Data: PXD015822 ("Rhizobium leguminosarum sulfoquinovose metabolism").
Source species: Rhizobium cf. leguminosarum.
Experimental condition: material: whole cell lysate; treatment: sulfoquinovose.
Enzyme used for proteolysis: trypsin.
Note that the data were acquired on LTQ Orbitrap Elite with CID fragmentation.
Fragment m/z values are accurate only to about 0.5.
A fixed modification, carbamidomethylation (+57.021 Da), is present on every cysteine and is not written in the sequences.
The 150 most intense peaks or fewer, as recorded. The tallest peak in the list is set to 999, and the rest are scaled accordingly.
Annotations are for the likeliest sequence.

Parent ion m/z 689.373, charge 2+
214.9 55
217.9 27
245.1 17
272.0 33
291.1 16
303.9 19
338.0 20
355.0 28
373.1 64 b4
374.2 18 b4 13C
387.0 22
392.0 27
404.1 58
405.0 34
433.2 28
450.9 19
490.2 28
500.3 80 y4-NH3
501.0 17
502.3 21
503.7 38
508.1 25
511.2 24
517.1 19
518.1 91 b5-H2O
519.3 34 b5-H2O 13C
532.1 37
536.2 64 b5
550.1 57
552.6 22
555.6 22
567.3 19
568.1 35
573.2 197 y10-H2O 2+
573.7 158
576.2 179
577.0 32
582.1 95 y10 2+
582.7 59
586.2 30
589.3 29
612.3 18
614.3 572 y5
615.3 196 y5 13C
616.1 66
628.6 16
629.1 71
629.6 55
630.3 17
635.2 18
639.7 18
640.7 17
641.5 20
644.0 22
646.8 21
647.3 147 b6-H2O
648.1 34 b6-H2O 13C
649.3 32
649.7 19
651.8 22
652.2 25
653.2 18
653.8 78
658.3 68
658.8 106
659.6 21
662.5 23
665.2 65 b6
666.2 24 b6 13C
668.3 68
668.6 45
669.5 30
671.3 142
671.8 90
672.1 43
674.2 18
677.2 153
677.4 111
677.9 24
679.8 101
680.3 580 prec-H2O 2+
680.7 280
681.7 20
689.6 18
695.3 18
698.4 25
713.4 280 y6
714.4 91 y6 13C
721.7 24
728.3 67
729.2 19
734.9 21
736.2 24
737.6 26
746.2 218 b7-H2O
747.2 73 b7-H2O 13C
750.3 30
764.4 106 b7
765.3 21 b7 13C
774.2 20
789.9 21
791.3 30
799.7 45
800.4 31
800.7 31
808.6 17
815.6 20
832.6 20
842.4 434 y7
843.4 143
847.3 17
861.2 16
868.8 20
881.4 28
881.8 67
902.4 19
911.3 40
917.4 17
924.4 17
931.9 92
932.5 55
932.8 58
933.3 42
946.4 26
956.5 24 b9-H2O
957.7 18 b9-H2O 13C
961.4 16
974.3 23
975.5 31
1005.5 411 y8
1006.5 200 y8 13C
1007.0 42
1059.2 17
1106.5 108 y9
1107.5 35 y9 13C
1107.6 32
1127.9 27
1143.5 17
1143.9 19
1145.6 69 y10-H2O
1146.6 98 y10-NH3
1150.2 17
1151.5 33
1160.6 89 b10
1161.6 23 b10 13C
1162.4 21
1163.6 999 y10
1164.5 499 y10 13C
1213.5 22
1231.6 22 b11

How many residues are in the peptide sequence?
Number of residues: 12.

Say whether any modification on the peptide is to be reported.
No, none.

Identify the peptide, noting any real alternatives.
TIGTYEVPIWAK (0.99)

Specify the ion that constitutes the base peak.
The ion y10 gives the peak at m/z 1163.6; it corresponds to the last 10 residues (GTYEVPIWAK), charge 1+.

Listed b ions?
b4, b5, b6, b7, b10 and b11.

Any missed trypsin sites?
No, none.

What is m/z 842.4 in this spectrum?
mz=842.4; ion=y7; description=the last 7 residues (EVPIWAK), charge 1+